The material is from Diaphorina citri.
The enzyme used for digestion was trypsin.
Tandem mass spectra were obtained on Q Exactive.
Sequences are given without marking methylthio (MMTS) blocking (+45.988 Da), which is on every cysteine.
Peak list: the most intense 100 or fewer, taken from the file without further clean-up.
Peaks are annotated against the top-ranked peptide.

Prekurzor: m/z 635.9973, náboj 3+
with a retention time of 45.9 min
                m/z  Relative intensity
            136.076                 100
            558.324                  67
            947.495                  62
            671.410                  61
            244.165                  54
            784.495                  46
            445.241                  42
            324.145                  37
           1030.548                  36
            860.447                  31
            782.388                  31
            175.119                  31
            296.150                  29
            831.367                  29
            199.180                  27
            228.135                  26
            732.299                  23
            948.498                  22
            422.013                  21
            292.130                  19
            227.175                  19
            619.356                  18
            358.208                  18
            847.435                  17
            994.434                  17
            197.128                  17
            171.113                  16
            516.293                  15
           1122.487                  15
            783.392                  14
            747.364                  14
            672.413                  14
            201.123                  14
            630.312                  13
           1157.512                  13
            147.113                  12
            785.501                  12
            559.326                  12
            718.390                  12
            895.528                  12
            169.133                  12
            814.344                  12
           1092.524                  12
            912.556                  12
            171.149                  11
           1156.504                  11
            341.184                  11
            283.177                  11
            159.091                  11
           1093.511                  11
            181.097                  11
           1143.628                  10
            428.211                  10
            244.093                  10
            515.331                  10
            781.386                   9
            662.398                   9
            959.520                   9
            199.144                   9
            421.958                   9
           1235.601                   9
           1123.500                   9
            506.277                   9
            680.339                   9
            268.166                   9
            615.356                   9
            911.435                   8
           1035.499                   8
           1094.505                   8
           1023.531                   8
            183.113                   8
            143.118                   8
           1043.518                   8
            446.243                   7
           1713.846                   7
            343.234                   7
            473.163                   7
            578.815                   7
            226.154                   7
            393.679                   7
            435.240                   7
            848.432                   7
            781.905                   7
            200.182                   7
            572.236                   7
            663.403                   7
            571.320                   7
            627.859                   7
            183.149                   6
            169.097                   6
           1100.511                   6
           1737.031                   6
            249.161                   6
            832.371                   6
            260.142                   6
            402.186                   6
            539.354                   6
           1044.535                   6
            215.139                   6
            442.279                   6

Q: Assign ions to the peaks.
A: 147.113 [y1 +K] | 244.165 [y2 +P] | 358.208 [y3 +N] | 445.241 [y4 +S] | 558.324 [y5 +I] | 671.410 [y6 +I] | 784.495 [y7 +L] | 912.556 [y8 +Q] | 260.142 [b2 +MK] | 732.299 [b6] | 831.367 [b7 +V] | 994.434 [b8 +Y] | 1122.487 [b9 +Q] | 226.154 [y2-H2O] | 341.184 [y3-NH3] | 428.211 [y4-NH3] | 895.528 [y8-NH3] | 814.344 [b7-NH3] | 473.163 [int(NEND)] | 136.076 [immonium Y] | 446.243 [y4 isotope] | 559.326 [y5 isotope] | 672.413 [y6 isotope] | 785.501 [y7 isotope] | 832.371 [b7 isotope] | 1123.500 [b9 isotope]

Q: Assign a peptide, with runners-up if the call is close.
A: MKNENDVYQLIISNPK
Reliability: confident, 99%
Close rivals: none close

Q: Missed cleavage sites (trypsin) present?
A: The sequence shows 1: after K2.